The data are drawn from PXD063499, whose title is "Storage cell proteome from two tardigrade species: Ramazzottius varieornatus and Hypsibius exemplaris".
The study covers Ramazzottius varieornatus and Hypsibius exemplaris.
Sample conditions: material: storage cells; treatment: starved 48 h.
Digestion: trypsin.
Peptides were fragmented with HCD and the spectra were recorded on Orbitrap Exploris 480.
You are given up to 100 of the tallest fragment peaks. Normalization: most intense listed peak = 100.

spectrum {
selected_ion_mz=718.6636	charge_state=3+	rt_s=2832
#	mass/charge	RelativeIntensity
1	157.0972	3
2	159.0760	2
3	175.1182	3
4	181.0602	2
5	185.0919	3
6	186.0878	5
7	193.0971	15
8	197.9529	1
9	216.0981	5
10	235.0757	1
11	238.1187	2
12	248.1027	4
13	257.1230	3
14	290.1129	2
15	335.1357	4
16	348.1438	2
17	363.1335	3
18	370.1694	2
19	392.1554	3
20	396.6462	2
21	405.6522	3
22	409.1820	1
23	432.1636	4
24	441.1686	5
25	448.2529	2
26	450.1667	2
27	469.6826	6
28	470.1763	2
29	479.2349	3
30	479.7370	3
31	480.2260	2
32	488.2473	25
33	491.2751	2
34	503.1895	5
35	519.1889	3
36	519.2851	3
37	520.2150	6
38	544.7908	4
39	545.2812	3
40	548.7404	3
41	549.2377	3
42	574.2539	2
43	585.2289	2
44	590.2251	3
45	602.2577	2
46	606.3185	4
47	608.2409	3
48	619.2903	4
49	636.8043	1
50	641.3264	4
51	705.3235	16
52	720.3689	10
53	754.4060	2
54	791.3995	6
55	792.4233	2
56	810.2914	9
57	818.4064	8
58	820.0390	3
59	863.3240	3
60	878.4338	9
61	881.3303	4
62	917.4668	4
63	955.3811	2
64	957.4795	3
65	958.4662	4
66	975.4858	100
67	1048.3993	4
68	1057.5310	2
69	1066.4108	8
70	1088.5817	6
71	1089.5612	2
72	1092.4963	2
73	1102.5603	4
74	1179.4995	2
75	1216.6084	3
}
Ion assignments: 157.0972 is internal-PS-CO, 159.0760 is internal-SA, 175.1182 is y(1)+, 185.0919 is internal-PS, 186.0878 is internal-GQ, 216.0981 is b(2)+, 235.0757 is internal-M(ox)S, 257.1230 is internal-AGQ, 335.1357 is a(3)+, 363.1335 is b(3)+, 370.1694 is internal-PSAN, 448.2529 is y(4)+, 450.1667 is b(4)+, 479.2349 is y(10)-H2O++, 479.7370 is y(10)-NH3++, 488.2473 is y(10)++, 519.1889 is b(5)-H2O+, 519.2851 is y(5)+, 544.7908 is y(11)++, 590.2251 is b(6)-H2O+, 606.3185 is y(6)+, 608.2409 is b(6)+, 720.3689 is y(7)+, 791.3995 is y(8)+, 810.2914 is b(8)+, 863.3240 is b(9)-H2O+, 878.4338 is y(9)+, 881.3303 is b(9)+, 957.4795 is y(10)-H2O+, 958.4662 is y(10)-NH3+, 975.4858 is y(10)+, 1048.3993 is b(11)-H2O+, 1066.4108 is b(11)+, 1088.5817 is y(11)+, 1179.4995 is b(12)+, 1216.6084 is y(12)+
Peptide call: SQM(ox)SSASDAGQLPSANSASSVR, near certain, 99%
Mods: oxidation on M3 | Chemical formula: C83H140N28O37S | Theoretical neutral mass: 2152.9655 Da | Share of listed intensity explained: 65% | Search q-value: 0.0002 | Protein: Uncharacterized protein (RvY_01125-1, A0A1D1UIS8) | Location: 16-37 | Order not shown by the fragments: S1-Q2, S5-A6, S7-D8, S19-V21